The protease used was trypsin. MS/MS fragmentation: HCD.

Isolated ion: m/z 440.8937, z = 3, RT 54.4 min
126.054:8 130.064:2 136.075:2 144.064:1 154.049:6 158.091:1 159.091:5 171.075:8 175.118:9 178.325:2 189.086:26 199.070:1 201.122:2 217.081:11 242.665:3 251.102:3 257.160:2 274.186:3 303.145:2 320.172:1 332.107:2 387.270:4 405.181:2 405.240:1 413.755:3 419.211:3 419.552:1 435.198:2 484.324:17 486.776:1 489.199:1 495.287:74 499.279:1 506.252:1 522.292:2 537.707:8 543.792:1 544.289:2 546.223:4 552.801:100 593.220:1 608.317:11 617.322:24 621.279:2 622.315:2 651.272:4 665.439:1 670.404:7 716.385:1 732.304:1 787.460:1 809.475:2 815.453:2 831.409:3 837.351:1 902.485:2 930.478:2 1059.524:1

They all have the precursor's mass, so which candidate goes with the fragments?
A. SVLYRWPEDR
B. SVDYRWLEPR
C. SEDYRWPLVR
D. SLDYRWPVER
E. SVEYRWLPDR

Answer: C (SEDYRWPLVR).

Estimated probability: 99%
What each peak is: 552.801: y8++ | 495.287: y7++ | 189.086: a2 | 617.322: y9++ | 484.324: y4 | 608.317: y9-H2O++ | 217.081: b2 | 175.118: y1 | 670.404: y5 | 159.091: imm(W) | 387.270: y3 | 651.272: b5 | 413.755: y6++ | 242.665: y4++ | 274.186: y2 | 136.075: imm(Y) | 621.279: DYRW internal | 544.289: y8-NH3++ | 257.160: y2-NH3 | 435.198: DYR internal | 332.107: b3 | 809.475: y6-NH3 | 506.252: YRW internal | 320.172: YR internal | 837.351: b6 | 158.091: y1-NH3 | 543.792: y8-H2O++ | 486.776: y7-NH3++ | 405.240: y6-NH3++ | 199.070: b2-H2O